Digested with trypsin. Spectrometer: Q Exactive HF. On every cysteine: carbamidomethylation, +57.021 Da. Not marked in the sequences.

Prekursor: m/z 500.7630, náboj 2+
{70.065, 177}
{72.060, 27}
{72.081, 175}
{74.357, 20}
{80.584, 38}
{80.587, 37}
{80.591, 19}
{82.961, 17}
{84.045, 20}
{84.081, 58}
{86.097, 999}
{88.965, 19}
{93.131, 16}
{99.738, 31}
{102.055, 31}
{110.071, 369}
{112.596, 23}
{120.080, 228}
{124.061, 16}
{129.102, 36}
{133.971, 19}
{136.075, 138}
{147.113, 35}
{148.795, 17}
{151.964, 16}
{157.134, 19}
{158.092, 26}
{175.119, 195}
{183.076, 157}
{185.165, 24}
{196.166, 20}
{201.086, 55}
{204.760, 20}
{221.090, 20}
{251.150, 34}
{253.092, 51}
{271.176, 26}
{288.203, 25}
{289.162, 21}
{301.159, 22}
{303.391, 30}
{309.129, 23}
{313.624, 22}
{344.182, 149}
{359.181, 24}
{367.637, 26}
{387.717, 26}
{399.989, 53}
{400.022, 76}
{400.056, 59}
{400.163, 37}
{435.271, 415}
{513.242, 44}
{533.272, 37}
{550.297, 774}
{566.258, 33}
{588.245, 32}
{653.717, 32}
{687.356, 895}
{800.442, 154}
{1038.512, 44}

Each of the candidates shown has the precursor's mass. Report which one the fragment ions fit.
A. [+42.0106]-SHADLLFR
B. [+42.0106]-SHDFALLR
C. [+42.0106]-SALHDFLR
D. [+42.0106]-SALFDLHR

[+42.0106]-SALHDFLR, choice C. Count the b and y ions that match: 3 for A, 2 for B, 9 for C and 5 for D.

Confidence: almost certain, 99%
Fragment assignments: imm. L/I 86.097; a1+ 102.055; imm. H 110.071; imm. F 120.080; y1-NH3+ 158.092; y1+ 175.119; b2-H2O+ 183.076; b2+ 201.086; internal-LH 251.150; internal-HD 253.092; y2-NH3+ 271.176; y2+ 288.203; y5++ 344.182; internal-HDF 400.163; y3+ 435.271; internal-LHDF 513.242; y4-NH3+ 533.272; y4+ 550.297; b5+ 566.258; y5+ 687.356; y6+ 800.442